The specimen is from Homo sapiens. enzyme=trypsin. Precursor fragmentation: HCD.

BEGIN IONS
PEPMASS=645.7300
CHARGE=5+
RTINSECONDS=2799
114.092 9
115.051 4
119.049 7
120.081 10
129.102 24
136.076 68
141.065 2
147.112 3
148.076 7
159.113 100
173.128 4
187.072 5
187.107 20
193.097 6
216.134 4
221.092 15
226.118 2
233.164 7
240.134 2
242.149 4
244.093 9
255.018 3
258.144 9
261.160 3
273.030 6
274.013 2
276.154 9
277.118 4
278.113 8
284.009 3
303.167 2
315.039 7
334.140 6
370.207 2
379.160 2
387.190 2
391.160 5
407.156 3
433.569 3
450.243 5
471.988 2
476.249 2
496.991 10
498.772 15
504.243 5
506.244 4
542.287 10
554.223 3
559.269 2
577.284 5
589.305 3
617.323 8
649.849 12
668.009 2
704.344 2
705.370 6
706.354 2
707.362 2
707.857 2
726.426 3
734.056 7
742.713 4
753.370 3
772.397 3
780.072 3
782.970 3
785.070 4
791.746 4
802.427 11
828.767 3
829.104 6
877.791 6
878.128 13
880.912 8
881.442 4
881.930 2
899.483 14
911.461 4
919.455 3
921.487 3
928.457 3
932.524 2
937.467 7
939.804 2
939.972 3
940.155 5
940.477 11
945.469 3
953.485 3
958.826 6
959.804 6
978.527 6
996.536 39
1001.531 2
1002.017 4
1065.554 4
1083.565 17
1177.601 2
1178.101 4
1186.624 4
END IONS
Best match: SVYGGEFIQQLKLSMEDSKSPPPKATEEK at M+1, good, 90%
Molecular formula: C142H227N35O48S
Calculated monoisotopic mass: 3222.6118 Da
Matched intensity: 76%
Bonds covered: 20 of 28
Protein: Regulation of nuclear pre-mRNA domain-containing protein 1B (RPRD1B, Q9NQG5)
Taxon: Homo sapiens
Annotation: 115.051 GG internal | 120.081 F immonium | 129.102 y1-H2O | 136.076 Y immonium | 147.112 y1 | 159.113 a2 | 187.072 GE internal | 187.107 b2 | 193.097 YG-CO internal | 216.134 SK internal | 221.092 YG internal | 233.164 FI-CO internal | 242.149 IQ internal | 244.093 GGE internal | 258.144 y2-H2O | 261.160 FI internal | 276.154 y2 | 277.118 EF internal | 278.113 YGG internal | 303.167 SKS internal | 334.140 GEF internal | 370.207 IQQ internal | 387.190 y3-H2O | 391.160 GGEF internal | 407.156 YGGE internal | 433.569 y12^3 | 450.243 y8^2 | 498.772 y9^2 | 506.244 y4 | 542.287 y10^2 | 559.269 y5-H2O | 577.284 y5 | 649.849 y12^2 | 668.009 y18^3 | 705.370 y6 | 707.362 y13^2 | 802.427 y7 | 828.767 y22^3 | 829.104 y22^3 iso1 | 877.791 y23^3 | 878.128 y23^3 iso1 | 880.912 y16^2 | 899.483 y8 | 928.457 y17-H2O^2 | 937.467 y17^2 | 939.804 y25^3 | 940.477 b26^3 | 958.826 y26^3 | 978.527 y9-H2O | 996.536 y9 | 1065.554 y10-H2O | 1083.565 y10 | 1177.601 y21-NH3^2 | 1178.101 y21-NH3^2 iso1